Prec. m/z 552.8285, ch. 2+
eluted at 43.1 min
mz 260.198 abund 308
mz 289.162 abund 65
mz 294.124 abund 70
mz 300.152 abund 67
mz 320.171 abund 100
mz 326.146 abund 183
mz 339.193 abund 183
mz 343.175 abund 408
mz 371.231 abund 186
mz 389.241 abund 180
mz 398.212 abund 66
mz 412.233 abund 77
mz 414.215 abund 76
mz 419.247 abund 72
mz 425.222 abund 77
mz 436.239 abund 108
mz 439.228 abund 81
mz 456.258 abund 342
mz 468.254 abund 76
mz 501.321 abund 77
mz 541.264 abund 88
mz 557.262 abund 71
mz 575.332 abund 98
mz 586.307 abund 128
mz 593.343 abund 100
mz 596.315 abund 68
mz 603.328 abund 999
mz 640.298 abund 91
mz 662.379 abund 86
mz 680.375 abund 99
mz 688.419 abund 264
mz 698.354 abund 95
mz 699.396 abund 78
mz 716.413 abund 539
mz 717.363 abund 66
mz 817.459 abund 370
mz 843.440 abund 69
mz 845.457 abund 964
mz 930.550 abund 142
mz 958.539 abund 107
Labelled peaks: 260.198 = y2 +LK; 389.241 = y3 +E; 343.175 = b3 +RAD; 456.258 = b4 +L; 603.328 = b5 +F; 716.413 = b6 +L; 845.457 = b7 +E; 958.539 = b8 +L; 371.231 = y3-H2O; 326.146 = b3-NH3; 439.228 = b4-NH3; 586.307 = b5-NH3; 575.332 = a5; 688.419 = a6; 817.459 = a7; 930.550 = a8
Match: RADLFLELK, very high
Elemental formula: C51H85N13O14; Error: +7.7 ppm; Bonds covered: 6 of 8; Species: Hordeum vulgare; Observed mass: 1103.642 Da; Order not shown by the fragments: R1-D3

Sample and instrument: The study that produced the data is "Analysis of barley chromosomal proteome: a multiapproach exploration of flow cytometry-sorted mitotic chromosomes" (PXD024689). Material from Hordeum vulgare was analysed. Digestion protease: trypsin. Tandem mass spectra were obtained on maXis.